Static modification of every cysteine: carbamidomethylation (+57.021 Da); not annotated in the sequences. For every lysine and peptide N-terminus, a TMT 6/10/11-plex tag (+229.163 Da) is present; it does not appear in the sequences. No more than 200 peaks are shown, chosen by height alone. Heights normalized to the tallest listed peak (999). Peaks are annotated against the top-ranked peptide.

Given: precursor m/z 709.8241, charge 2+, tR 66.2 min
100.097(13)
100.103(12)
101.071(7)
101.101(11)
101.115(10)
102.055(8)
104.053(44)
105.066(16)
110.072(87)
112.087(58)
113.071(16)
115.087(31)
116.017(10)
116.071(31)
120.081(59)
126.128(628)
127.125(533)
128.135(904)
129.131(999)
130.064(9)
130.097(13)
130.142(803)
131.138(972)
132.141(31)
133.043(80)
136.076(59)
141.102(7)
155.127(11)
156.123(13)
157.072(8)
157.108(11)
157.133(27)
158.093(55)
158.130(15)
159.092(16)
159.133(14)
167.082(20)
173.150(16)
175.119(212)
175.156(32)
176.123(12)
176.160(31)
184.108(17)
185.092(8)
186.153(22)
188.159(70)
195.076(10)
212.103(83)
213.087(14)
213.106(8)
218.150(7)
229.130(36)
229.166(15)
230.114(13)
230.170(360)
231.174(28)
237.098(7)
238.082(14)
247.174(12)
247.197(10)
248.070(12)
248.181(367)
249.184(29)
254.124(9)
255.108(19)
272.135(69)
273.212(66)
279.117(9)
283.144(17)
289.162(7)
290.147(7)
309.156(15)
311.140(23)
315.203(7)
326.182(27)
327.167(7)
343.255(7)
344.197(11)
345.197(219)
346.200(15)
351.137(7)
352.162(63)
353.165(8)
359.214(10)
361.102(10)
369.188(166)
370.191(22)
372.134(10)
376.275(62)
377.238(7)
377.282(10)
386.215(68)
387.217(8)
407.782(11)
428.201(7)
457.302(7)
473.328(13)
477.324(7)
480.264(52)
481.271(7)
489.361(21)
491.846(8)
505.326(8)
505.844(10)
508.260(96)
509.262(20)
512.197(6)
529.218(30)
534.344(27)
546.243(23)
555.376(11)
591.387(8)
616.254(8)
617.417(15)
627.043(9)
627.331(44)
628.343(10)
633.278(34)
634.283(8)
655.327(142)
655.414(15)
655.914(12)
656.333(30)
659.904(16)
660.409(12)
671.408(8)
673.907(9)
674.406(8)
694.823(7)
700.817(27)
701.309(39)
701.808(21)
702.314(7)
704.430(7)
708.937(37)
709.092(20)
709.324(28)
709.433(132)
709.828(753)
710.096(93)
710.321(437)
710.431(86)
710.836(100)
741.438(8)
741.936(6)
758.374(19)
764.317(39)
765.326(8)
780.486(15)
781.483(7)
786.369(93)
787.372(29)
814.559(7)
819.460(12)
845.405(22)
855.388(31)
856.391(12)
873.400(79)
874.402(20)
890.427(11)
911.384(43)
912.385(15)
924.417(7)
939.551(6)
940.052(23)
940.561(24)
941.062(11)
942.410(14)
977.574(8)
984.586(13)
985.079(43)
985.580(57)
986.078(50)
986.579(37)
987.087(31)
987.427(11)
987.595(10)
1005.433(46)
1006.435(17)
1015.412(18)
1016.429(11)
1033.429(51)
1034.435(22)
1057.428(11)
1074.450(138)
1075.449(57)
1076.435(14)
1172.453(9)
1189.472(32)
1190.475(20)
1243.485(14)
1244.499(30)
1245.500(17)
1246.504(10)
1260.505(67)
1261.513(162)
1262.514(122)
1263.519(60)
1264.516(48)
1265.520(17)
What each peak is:
y1 +R: 175.119
y2 +N: 289.162
y3 +P: 386.215
y4 +C: 546.243
y5 +S: 633.278
y6 +M: 764.317
y7 +F: 911.384
y8 +Y: 1074.450
b1 +D: 345.197
b2 +Y: 508.260
b3 +F: 655.327
b4 +M: 786.369
b5 +S: 873.400
b6 +C: 1033.429
y1-18: 157.108
y1-17: 158.093
y2-17: 272.135
y3-17: 369.188
y4-17: 529.218
y5-17: 616.254
y8-17: 1057.428
b5-18: 855.388
b6-18: 1015.412
a2: 480.264
a3: 627.331
a4: 758.374
a5: 845.405
a6: 1005.433
precursor-18^2: 700.817
precursor-17^2: 701.309
precursor^2: 709.828
PN-28 internal: 184.108
PN internal: 212.103
SC internal: 248.070
FM internal: 279.117
YF-28 internal: 283.144
YF internal: 311.140
CPN internal: 372.134
imm. M: 104.053
imm. R-17: 112.087
imm. F: 120.081
imm. C(cam): 133.043
imm. Y: 136.076
whole tag: 230.170
reporter ion: 126.128
reporter ion: 127.125
reporter ion: 128.135
reporter ion: 129.131
reporter ion: 130.142
reporter ion: 131.138
reporter ion iso1: 132.141
y1 iso1: 176.123
PN internal iso1: 213.106
whole tag iso1: 231.174
b1 iso1: 346.200
y3-17 iso1: 370.191
y3 iso1: 387.217
a2 iso1: 481.271
b2 iso1: 509.262
y5 iso1: 634.283
b3 iso1: 656.333
precursor-17^2 iso1: 701.808
precursor-17^2 iso2: 702.314
y6 iso1: 765.326
b4 iso1: 787.372
b5-18 iso1: 856.391
b5 iso1: 874.402
y7 iso1: 912.385
a6 iso1: 1006.435
b6 iso1: 1034.435
y8 iso1: 1075.449
Leading candidate: DYFMSCPNR
Certainty: firm, 99%
Mods: only the fixed ones
Chemical formula: C58[13C]4H92N15[15N]O18S2
Monoisotopic mass: 1417.6321 Da
Error: +1.1 ppm
Explained intensity: 70%
Backbone bonds with an ion: 8 of 8
Measured neutral mass: 1417.634 Da
Residues whose order the peaks leave open: none

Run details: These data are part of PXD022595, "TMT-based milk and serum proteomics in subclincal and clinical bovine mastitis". The sample was sourced from Bos taurus. BCA protein assay; 35 µg protein reduced (DTT), alkylated (IAA), acetone-precipitated, trypsin-digested; TMT sixplex labelling with pooled internal standard; DDA LC-MS/MS on Q Exactive. Experimental condition: material: serum. Protease used: trypsin. Source instrument: Q Exactive.